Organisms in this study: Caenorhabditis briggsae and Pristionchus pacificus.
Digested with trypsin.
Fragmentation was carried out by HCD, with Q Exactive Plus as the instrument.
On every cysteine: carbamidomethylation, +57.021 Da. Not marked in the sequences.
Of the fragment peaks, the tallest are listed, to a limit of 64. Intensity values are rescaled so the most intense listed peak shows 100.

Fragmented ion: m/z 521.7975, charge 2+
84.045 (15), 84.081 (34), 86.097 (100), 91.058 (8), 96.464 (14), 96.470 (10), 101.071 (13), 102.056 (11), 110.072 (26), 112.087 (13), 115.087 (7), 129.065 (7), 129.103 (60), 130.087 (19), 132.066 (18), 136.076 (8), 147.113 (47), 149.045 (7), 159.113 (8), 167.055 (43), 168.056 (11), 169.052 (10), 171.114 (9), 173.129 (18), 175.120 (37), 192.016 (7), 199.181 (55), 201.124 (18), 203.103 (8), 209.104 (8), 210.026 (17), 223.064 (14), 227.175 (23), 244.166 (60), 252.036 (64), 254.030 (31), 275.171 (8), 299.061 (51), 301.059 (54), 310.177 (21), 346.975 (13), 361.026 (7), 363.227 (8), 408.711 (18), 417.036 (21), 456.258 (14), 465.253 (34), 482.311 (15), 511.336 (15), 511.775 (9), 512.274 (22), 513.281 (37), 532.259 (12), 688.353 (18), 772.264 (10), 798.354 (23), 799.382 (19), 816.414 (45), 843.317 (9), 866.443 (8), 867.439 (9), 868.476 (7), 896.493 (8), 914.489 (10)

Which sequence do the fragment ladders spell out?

The uncharged mass of the precursor at m/z 521.7975 (2+) is 1041.580 Da.

In the y series, reading runs from the C-terminus and begins at water plus a proton (19.018):
y1 147.113: +128.095 = K
y2 275.171: +128.058 = Q
y4 532.259: +257.088 = possibly C(+57.02) + P, or E + Q (order not shown)
y5 688.353: +156.094 = R
y6 816.414: +128.061 = Q
From: last y ion; to: whole peptide (MH+); difference: 226.17 = perhaps L/I + L/I

The b-ion series, read from the N-terminus, with a start of 1.007 (one proton):
b2 227.175: +226.168 = perhaps L/I + L/I
b4 511.336: +284.161 = possibly Q + R (order not shown)

These steps get as far as [226.168]QR[257.088]QK, leaving the gaps open.

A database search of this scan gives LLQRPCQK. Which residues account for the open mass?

226.168 Da is LL, whose residues add up to 226.168.
257.088 Da is PC[Carbamidomethyl], whose residues add up to 257.083.
Whole peptide: calculated 1041.575 Da, measured 1041.580.

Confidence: confident, 99%
Annotated peaks: {"147.113": "y1+ +K", "275.171": "y2+ +Q", "532.259": "y4+ +PC", "688.353": "y5+ +R", "816.414": "y6+ +Q", "408.711": "y6++", "465.253": "y7++ +L", "227.175": "b2+ +LL", "511.336": "b4+ +QR", "129.103": "y1-H2O+", "130.087": "y1-NH3+", "799.382": "y6-NH3+", "199.181": "a2+", "513.281": "precursor-NH3++", "84.045": "imm Q-NH3", "84.081": "imm K-NH3", "86.097": "imm L/I", "101.071": "imm Q", "112.087": "imm R-NH3"}